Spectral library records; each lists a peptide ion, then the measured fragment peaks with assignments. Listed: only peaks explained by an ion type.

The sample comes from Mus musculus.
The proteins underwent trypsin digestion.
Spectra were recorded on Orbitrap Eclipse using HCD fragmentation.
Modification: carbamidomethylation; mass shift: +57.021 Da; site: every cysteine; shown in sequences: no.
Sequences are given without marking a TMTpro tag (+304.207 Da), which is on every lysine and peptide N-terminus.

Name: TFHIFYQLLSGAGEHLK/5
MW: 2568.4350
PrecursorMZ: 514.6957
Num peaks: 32
110.071 54 imm. H
120.081 10 imm. F
136.076 29 imm. Y
145.061 5 internal-SG
223.156 7 internal-HI-28
249.098 4 internal-EH-18
251.150 10 internal-HI
267.109 3 internal-EH
292.129 6 internal-YQ
305.215 6 cleaved tag
306.120 4 internal-GEH-18
324.131 9 internal-GEH
345.699 100 b(3)^2
351.235 20 y(3)^2
395.168 4 internal-AGEH
402.241 46 b(4)^2
406.262 12 b(1)
451.320 34 y(1)
475.775 47 b(5)^2
508.297 10 y(7)^2
525.335 8 a(2)
535.321 7 b(2)-18
551.813 28 y(8)^2
553.331 64 b(2)
557.307 12 b(6)^2
564.404 25 y(2)
621.337 15 b(7)^2
662.395 8 a(3)
690.390 45 b(3)
701.464 8 y(3)
803.472 7 b(4)
950.543 5 b(5)
Est. probability: 0.99

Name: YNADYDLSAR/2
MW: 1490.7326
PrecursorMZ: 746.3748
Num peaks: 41
136.076 10 imm. Y
158.093 9 y(1)-17
159.077 2 internal-SA
175.119 25 y(1)
186.088 2 internal-NA
201.124 2 internal-LS
229.130 7 y(2)-17
246.157 5 y(2)
251.103 2 internal-DY-28
279.098 6 internal-DY
301.115 3 internal-NAD
305.215 6 cleaved tag
316.162 8 y(3)-17
333.189 7 y(3)
394.125 4 internal-DYD
428.262 4 y(4)-18
429.246 5 y(4)-17
440.284 7 a(1)
446.273 100 y(4)
464.179 2 internal-NADY
465.163 3 internal-ADYD
468.279 11 b(1)
544.274 5 y(5)-17
561.300 6 y(5)
582.322 10 b(2)
625.364 2 a(3)
653.359 8 b(3)
706.354 3 y(6)-18
707.337 3 y(6)-17
724.364 79 y(6)
737.370 3 prec-18^2
768.386 30 b(4)
822.365 3 y(7)-17
839.391 6 y(7)
910.428 8 y(8)
931.450 5 b(5)
1007.444 6 y(9)-17
1024.471 12 y(9)
1046.477 33 b(6)
1159.560 3 b(7)
1246.594 2 b(8)
Est. probability: 0.99

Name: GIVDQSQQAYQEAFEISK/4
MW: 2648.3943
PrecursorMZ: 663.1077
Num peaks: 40
120.081 25 imm. F
136.076 10 imm. Y
215.103 5 internal-VD
216.098 5 internal-QS
240.098 4 internal-QE-18
244.093 7 internal-DQ
249.123 3 internal-FE-28
257.124 3 internal-QQ
258.108 9 internal-QE
269.679 5 y(2)^2
277.118 9 internal-FE
292.129 6 internal-YQ
305.215 4 cleaved tag
311.136 5 internal-QEA-18
329.146 6 internal-QEA
348.155 3 internal-EAF
362.236 7 b(1)
363.166 5 internal-QAY
421.172 7 internal-YQE
447.325 7 a(2)
451.320 47 y(1)
459.187 3 internal-DQSQ
475.320 37 b(2)
492.209 7 internal-AYQE
538.352 100 y(2)
574.388 40 b(3)
651.436 29 y(3)
689.416 30 b(4)
762.468 4 y(4)-18
780.479 15 y(4)
789.480 3 a(5)
817.474 23 b(5)
886.496 6 b(6)-18
904.506 13 b(6)
927.548 6 y(5)
1014.554 3 b(7)-18
1032.564 10 b(7)
1160.624 9 b(8)
1231.660 9 b(9)
1394.724 7 b(10)
Est. probability: 0.99

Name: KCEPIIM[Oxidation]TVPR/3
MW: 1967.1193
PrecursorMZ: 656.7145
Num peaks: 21
255.145 8 y(2)-17
272.172 9 y(2)
305.215 7 cleaved tag
369.262 4 b(1)^2
371.240 5 y(3)
449.278 3 b(2)^2
472.288 4 y(4)
513.799 18 b(3)^2
555.325 5 y(5)-64
562.325 5 b(4)^2
618.867 20 b(5)^2
635.381 100 prec-64^3
668.410 5 y(6)-64
675.409 10 b(6)^2
748.927 3 b(7)^2
878.546 25 y(8)-64
888.504 3 b(10)-18^2
942.544 8 y(8)
1007.587 4 y(9)-64
1167.619 11 y(10)-64
1231.617 4 y(10)
Est. probability: 0.99

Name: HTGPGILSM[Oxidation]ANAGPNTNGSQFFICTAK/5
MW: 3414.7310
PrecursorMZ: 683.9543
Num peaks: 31
120.081 79 imm. F
212.103 11 internal-PN
267.149 8 internal-FF-28
295.144 9 internal-FF
305.215 14 cleaved tag
377.712 44 b(5)^2
392.222 11 y(4)^2
434.255 61 b(6)^2
442.274 25 b(1)
451.321 100 y(1)
490.797 48 b(7)^2
522.358 86 y(2)
525.308 45 b(2)-18
534.313 26 b(8)^2
543.322 13 b(2)
598.826 31 b(9)-18^2
600.344 22 b(3)
607.831 37 b(9)^2
623.406 62 y(3)
643.349 41 b(10)^2
700.371 39 b(11)^2
735.890 45 b(12)^2
755.888 18 b(13)-17^2
764.401 31 b(13)^2
783.437 73 y(4)
839.506 10 a(6)
867.503 28 b(6)
869.949 14 b(15)^2
896.522 24 y(5)
980.587 27 b(7)
1043.590 10 y(6)
Est. probability: 0.99

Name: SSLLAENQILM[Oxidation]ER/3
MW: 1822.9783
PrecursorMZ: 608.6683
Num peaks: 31
175.119 13 y(1)
201.087 8 internal-AE
243.109 7 internal-NQ
304.162 7 y(2)
305.215 8 cleaved tag
387.199 7 y(3)-64
392.246 7 b(1)
451.197 10 y(3)
451.283 4 a(2)
461.268 8 b(2)-18
479.279 34 b(2)
500.283 30 y(4)-64
564.281 34 y(4)
564.368 17 a(3)
574.352 8 b(3)-18
592.363 100 b(3)
613.367 24 y(5)-64
677.365 17 y(5)
677.452 4 a(4)
705.447 63 b(4)
741.424 9 y(6)-64
776.484 31 b(5)
805.425 6 y(6)
855.468 14 y(7)-64
905.526 18 b(6)
919.467 9 y(7)
984.510 8 y(8)-64
1019.571 4 b(7)
1048.509 4 y(8)
1055.548 6 y(9)-64
1056.551 7 y(9)-64 13C
Est. probability: 0.99